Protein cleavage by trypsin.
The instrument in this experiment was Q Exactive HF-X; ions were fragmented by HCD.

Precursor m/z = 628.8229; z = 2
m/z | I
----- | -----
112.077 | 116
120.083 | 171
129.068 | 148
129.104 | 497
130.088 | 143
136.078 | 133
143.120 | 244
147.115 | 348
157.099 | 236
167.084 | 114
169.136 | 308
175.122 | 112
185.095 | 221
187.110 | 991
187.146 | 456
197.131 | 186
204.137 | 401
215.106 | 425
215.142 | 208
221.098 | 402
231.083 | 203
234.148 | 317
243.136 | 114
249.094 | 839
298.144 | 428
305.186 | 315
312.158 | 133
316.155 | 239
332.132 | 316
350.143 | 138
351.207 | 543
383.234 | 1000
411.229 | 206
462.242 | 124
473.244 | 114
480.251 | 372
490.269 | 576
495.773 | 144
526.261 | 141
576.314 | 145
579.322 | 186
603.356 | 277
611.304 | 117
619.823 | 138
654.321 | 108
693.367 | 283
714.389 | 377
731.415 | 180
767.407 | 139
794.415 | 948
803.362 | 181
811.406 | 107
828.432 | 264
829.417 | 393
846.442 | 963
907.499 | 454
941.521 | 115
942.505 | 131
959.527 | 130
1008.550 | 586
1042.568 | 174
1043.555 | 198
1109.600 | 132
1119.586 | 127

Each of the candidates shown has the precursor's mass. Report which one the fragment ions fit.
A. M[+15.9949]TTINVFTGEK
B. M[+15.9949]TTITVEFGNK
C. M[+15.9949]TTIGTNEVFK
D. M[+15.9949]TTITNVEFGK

D (M[+15.9949]TTITNVEFGK). Number of matched b and y ions: 7 for A, 8 for B, 7 for C and 12 for D.

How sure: 99%
Ions assigned:
120.083 → imm(F)
129.104 → y1-H2O
130.088 → y1-NH3
147.115 → y1
185.095 → b2-CH4SO
187.110 → y2-NH3
187.146 → internal TI-CO
197.131 → internal TI-H2O
204.137 → y2
215.142 → internal TI
221.098 → a2
231.083 → b2-H2O
249.094 → b2
332.132 → b3-H2O
350.143 → b3
351.207 → y3
462.242 → y4-H2O
480.251 → y4
495.773 → y9-H2O^2
579.322 → y5
619.823 → p-H2O^2
693.367 → y6
794.415 → y7
907.499 → y8
1008.550 → y9
1109.600 → y10